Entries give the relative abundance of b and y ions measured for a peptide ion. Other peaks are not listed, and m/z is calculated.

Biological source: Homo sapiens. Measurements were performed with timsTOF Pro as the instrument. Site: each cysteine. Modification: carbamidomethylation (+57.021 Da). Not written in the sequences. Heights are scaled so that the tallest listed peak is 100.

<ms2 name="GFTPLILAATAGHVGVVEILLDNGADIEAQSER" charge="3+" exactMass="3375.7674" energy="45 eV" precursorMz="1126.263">
<peakList>
<pt mz="304.162" intensity="57" ann="y2"/>
<pt mz="391.194" intensity="40" ann="y3"/>
<pt mz="516.282" intensity="82" ann="b5"/>
<pt mz="590.289" intensity="40" ann="y5"/>
<pt mz="629.366" intensity="84" ann="b6"/>
<pt mz="675.382" intensity="48" ann="b14^2"/>
<pt mz="719.332" intensity="28" ann="y6"/>
<pt mz="742.450" intensity="46" ann="b7"/>
<pt mz="765.873" intensity="57" ann="y14^2"/>
<pt mz="813.487" intensity="38" ann="b8"/>
<pt mz="832.416" intensity="44" ann="y7"/>
<pt mz="867.483" intensity="28" ann="b18^2"/>
<pt mz="884.524" intensity="58" ann="b9"/>
<pt mz="886.937" intensity="57" ann="y16^2"/>
<pt mz="947.443" intensity="39" ann="y8"/>
<pt mz="980.567" intensity="34" ann="b20^2"/>
<pt mz="1018.480" intensity="42" ann="y9"/>
<pt mz="1056.609" intensity="38" ann="b11"/>
<pt mz="1075.501" intensity="37" ann="y10"/>
<pt mz="1094.622" intensity="100" ann="b22^2"/>
<pt mz="1113.630" intensity="49" ann="b12"/>
<pt mz="1189.544" intensity="58" ann="y11"/>
<pt mz="1215.673" intensity="23" ann="b25^2"/>
<pt mz="1250.689" intensity="7" ann="b13"/>
<pt mz="1273.187" intensity="63" ann="b26^2"/>
<pt mz="1304.571" intensity="10" ann="y12"/>
</peakList>
</ms2>

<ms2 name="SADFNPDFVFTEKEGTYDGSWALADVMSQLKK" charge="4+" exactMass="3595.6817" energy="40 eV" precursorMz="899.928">
<peakList>
<pt mz="274.103" intensity="83" ann="b3"/>
<pt mz="388.292" intensity="56" ann="y3"/>
<pt mz="510.281" intensity="57" ann="y9^2"/>
<pt mz="535.215" intensity="100" ann="b5"/>
<pt mz="602.342" intensity="72" ann="y11^2"/>
<pt mz="603.382" intensity="70" ann="y5"/>
<pt mz="632.267" intensity="29" ann="b6"/>
<pt mz="695.382" intensity="72" ann="y12^2"/>
<pt mz="734.423" intensity="70" ann="y6"/>
<pt mz="767.408" intensity="63" ann="y14^2"/>
<pt mz="833.491" intensity="66" ann="y7"/>
<pt mz="894.363" intensity="38" ann="b8"/>
<pt mz="948.518" intensity="55" ann="y8"/>
<pt mz="974.934" intensity="32" ann="b17^2"/>
<pt mz="985.488" intensity="67" ann="y18^2"/>
<pt mz="1019.555" intensity="54" ann="y9"/>
<pt mz="1132.639" intensity="23" ann="y10"/>
<pt mz="1302.636" intensity="7" ann="y23^2"/>
<pt mz="1389.756" intensity="59" ann="y12"/>
</peakList>
</ms2>

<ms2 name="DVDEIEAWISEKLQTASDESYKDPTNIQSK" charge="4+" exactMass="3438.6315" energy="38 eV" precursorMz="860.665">
<peakList>
<pt mz="330.130" intensity="61" ann="b3"/>
<pt mz="362.203" intensity="50" ann="y3"/>
<pt mz="459.172" intensity="64" ann="b4"/>
<pt mz="572.256" intensity="45" ann="b5"/>
<pt mz="589.330" intensity="47" ann="y5"/>
<pt mz="640.828" intensity="62" ann="y11^2"/>
<pt mz="690.378" intensity="60" ann="y6"/>
<pt mz="701.299" intensity="45" ann="b6"/>
<pt mz="705.349" intensity="63" ann="y12^2"/>
<pt mz="708.338" intensity="100" ann="b12^2"/>
<pt mz="772.336" intensity="65" ann="b7"/>
<pt mz="787.431" intensity="59" ann="y7"/>
<pt mz="806.378" intensity="80" ann="y14^2"/>
<pt mz="892.421" intensity="43" ann="y16^2"/>
<pt mz="902.458" intensity="79" ann="y8"/>
<pt mz="1185.077" intensity="75" ann="y21^2"/>
<pt mz="1241.619" intensity="69" ann="y22^2"/>
<pt mz="1280.648" intensity="45" ann="y11"/>
<pt mz="1334.659" intensity="36" ann="y23^2"/>
</peakList>
</ms2>

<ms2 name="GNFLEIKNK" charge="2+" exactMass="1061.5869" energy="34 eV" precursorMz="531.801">
<peakList>
<pt mz="261.156" intensity="100" ann="y2"/>
<pt mz="389.251" intensity="56" ann="y3"/>
<pt mz="502.335" intensity="69" ann="y4"/>
<pt mz="631.377" intensity="55" ann="y5"/>
<pt mz="744.461" intensity="82" ann="y6"/>
<pt mz="891.530" intensity="61" ann="y7"/>
</peakList>
</ms2>

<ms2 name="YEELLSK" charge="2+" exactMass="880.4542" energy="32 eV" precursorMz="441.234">
<peakList>
<pt mz="293.113" intensity="57" ann="b2"/>
<pt mz="347.229" intensity="79" ann="y3"/>
<pt mz="422.156" intensity="100" ann="b3"/>
<pt mz="535.240" intensity="56" ann="b4"/>
</peakList>
</ms2>

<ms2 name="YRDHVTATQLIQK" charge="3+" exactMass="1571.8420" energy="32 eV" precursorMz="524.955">
<peakList>
<pt mz="275.171" intensity="80" ann="y2"/>
<pt mz="336.167" intensity="33" ann="b5^2"/>
<pt mz="386.690" intensity="66" ann="b6^2"/>
<pt mz="388.255" intensity="36" ann="y3"/>
<pt mz="422.209" intensity="91" ann="b7^2"/>
<pt mz="435.199" intensity="66" ann="b3"/>
<pt mz="501.340" intensity="8" ann="y4"/>
<pt mz="536.762" intensity="48" ann="b9^2"/>
<pt mz="572.258" intensity="69" ann="b4"/>
<pt mz="629.398" intensity="26" ann="y5"/>
<pt mz="671.326" intensity="68" ann="b5"/>
<pt mz="730.446" intensity="100" ann="y6"/>
<pt mz="772.374" intensity="58" ann="b6"/>
<pt mz="843.411" intensity="53" ann="b7"/>
<pt mz="902.531" intensity="66" ann="y8"/>
<pt mz="944.458" intensity="10" ann="b8"/>
<pt mz="1001.599" intensity="75" ann="y9"/>
<pt mz="1185.601" intensity="21" ann="b10"/>
</peakList>
</ms2>

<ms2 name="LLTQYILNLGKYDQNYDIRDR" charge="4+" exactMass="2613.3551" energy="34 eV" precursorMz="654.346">
<peakList>
<pt mz="540.265" intensity="76" ann="y8^2"/>
<pt mz="559.331" intensity="75" ann="y4"/>
<pt mz="597.779" intensity="45" ann="y9^2"/>
<pt mz="679.310" intensity="75" ann="y10^2"/>
<pt mz="732.429" intensity="55" ann="b6"/>
<pt mz="743.358" intensity="76" ann="y11^2"/>
<pt mz="771.868" intensity="88" ann="y12^2"/>
<pt mz="828.410" intensity="100" ann="y13^2"/>
<pt mz="885.432" intensity="67" ann="y14^2"/>
<pt mz="941.974" intensity="54" ann="y15^2"/>
<pt mz="998.516" intensity="42" ann="y16^2"/>
<pt mz="1080.048" intensity="89" ann="y17^2"/>
</peakList>
</ms2>